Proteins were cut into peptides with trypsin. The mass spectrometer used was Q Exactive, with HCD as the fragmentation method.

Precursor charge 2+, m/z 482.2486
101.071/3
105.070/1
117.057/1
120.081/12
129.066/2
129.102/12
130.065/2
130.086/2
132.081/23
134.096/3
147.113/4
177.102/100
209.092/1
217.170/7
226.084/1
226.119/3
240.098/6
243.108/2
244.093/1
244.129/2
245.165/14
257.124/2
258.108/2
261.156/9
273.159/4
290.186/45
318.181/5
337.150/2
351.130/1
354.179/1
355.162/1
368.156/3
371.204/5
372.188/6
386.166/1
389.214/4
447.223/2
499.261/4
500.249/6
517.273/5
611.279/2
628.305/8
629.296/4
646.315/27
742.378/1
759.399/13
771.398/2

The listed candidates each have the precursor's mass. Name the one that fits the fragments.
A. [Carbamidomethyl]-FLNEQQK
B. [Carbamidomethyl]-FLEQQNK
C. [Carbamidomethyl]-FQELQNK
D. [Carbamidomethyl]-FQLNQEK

Result: B, [Carbamidomethyl]-FLEQQNK.

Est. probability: 85%
Identified fragments: 147.113 is y1 | 261.156 is y2 | 389.214 is y3 | 517.273 is y4 | 646.315 is y5 | 759.399 is y6 | 318.181 is b2 | 447.223 is b3 | 129.102 is y1-18 | 130.086 is y1-17 | 244.129 is y2-17 | 371.204 is y3-18 | 372.188 is y3-17 | 499.261 is y4-18 | 500.249 is y4-17 | 628.305 is y5-18 | 742.378 is y6-17 | 177.102 is a1 | 290.186 is a2 | 240.098 is int(EQ-18) | 243.108 is int(QN) | 257.124 is int(QQ) | 258.108 is int(EQ) | 368.156 is int(EQQ-18) | 386.166 is int(EQQ) | 101.071 is Imm-Q | 120.081 is Imm-F